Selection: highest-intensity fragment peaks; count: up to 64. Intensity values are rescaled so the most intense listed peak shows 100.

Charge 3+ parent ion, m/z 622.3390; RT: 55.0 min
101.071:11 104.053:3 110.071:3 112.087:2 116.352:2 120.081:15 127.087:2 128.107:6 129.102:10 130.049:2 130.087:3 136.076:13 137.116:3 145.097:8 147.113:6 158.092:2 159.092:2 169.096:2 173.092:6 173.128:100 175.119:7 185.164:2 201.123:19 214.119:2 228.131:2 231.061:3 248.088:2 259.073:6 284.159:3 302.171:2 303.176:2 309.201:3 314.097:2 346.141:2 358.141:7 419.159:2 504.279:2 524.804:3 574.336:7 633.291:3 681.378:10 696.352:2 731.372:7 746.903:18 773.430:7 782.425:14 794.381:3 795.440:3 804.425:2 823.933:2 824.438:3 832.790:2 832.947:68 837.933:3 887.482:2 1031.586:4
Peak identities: 173.128 -> a_2; 832.947 -> y_14 2+; 201.123 -> b_2; 746.903 -> y_12 2+; 782.425 -> y_13 2+; 136.076 -> imm(Y); 101.071 -> imm(Q); 681.378 -> y_11 2+; 145.097 -> internal TA-CO; 574.336 -> y_9 2+; 175.119 -> y_1; 173.092 -> internal TA; 1031.586 -> y_8-NH3; 524.804 -> y_8 2+; 104.053 -> imm(M); 284.159 -> b_3-H2O; 824.438 -> y_14-NH3 2+; 419.159 -> internal TAMD; 823.933 -> y_14-H2O 2+; 346.141 -> internal MDV; 302.171 -> b_3; 158.092 -> y_1-NH3; 112.087 -> imm(R-NH3)
Best match: TVTAMDVVYALK(+57.02)RQGR
Match probability: 35%
Runners-up: something unlisted - 65%

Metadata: Material from Homo sapiens was analysed. The study seeks nuclear proteins that bind specifically to nucleosomes carrying H2A lysine 119 monoubiquitination. Immobilised unmodified H2A or H2AK119ub1 mononucleosomes were incubated with SILAC light or heavy 293T nuclear extracts, and the pull-downs were combined and analysed in forward and label-swapped reverse experiments, each in duplicate. Experimental condition: strain: HEK293T; material: nuclear extract pull-down; extract: mononucleosome pull-down, in-gel digest; bait: H2AK119ub1 mononucleosome and unmodified H2A mononucleosome mixed. Peptides were generated by digestion with trypsin. Precursors were fragmented using HCD; instrument: Q Exactive.